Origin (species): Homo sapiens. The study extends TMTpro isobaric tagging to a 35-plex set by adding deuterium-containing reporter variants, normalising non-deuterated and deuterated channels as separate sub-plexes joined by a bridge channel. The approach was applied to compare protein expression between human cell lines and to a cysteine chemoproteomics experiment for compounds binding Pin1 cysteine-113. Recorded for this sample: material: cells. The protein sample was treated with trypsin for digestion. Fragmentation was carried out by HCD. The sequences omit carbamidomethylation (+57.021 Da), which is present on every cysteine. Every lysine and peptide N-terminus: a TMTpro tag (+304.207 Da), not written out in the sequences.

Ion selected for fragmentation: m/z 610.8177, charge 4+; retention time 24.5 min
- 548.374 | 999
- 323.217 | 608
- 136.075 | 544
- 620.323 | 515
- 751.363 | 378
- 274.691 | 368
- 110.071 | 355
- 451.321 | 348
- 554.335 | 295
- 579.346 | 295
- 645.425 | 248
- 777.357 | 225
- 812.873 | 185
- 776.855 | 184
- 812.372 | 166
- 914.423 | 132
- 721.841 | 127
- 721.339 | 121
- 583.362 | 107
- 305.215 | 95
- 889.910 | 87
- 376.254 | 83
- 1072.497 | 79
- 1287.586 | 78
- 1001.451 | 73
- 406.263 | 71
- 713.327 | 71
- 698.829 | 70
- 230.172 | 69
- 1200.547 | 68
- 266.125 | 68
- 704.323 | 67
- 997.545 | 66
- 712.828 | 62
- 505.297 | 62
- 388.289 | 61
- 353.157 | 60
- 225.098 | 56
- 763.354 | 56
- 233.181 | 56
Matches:
#1 AEDMYSAQSHQAATPPK (99%)
PTMs: only the fixed ones
Mass error: +2.8 ppm
Backbone bonds with an ion: 15 of 16
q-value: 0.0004
Protein: G-protein coupled receptor family C group 5 member C (GPRC5C, Q9NQ84)
Assignments:
548.37,y2
323.22,y3 2+
136.08,imm. Y
620.32,b3
751.36,b4
274.69,y2 2+
110.07,imm. H
451.32,y1
645.43,y3
777.36,b11 2+ isotope
812.87,b12 2+ isotope
776.86,b11 2+
812.37,b12 2+
914.42,b5
305.22,tag ion
889.91,b14-NH3 2+
376.25,b1
1072.50,b7
1287.59,b9
1001.45,b6
713.33,b10 2+ isotope
1200.55,b8
266.13,HQ internal
704.32,b10-NH3 2+
712.83,b10 2+
505.30,b2
353.16,QSH internal
225.10,SH internal